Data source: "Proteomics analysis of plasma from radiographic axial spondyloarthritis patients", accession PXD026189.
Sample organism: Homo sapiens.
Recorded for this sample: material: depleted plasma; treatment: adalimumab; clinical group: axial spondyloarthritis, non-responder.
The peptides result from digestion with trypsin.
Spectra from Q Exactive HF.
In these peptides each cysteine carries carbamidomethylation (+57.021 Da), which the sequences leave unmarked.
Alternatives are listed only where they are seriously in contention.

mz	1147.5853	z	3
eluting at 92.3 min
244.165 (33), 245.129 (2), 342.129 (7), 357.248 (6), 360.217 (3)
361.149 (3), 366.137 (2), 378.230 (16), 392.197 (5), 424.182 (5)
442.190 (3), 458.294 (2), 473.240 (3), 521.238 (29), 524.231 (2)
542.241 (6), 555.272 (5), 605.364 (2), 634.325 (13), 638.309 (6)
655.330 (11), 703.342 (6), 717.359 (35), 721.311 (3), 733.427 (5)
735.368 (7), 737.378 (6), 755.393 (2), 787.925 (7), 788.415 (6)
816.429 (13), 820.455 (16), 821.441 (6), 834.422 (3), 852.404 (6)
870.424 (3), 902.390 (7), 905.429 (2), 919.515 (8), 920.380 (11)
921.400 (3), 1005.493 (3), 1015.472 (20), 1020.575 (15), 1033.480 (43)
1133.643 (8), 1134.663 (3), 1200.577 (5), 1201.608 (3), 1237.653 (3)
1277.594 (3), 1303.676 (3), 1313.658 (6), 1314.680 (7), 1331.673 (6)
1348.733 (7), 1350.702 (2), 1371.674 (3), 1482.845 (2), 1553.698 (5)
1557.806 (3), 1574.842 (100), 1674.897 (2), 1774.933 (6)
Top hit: YSQPEDSLIPFFEITVPESQLTVSQFTLPK
Match probability: 99%
Cleavages seen: 15 of 29
Source protein: Apolipoprotein B-100 (APOB, P04114)
Protein positions: 3800-3829
Protein's organism: Homo sapiens
Observed mass: 3439.734 Da
Explained peaks: y2 (244.165), int. PF (245.129), int. PED (342.129), y3 (357.248), b3-H2O (361.149), int. PFF (392.197), int. FFE (424.182), int. SQPE (442.190), y4 (458.294), int. PFFE (521.238), int. PEDSL (542.241), int. PESQL (555.272), y5 (605.364), int. PFFEI (634.325), int. PEDSLI (655.330), y6 (733.427), int. PFFEIT (735.368), y14^2 (787.925), y7 (820.455), b8-H2O (902.390), y8 (919.515), b9-H2O (1015.472), y9 (1020.575), b9 (1033.480), y10 (1133.643), b11 (1277.594), y12 (1348.733), b13 (1553.698), y14-NH3 (1557.806), y14 (1574.842), y16 (1774.933)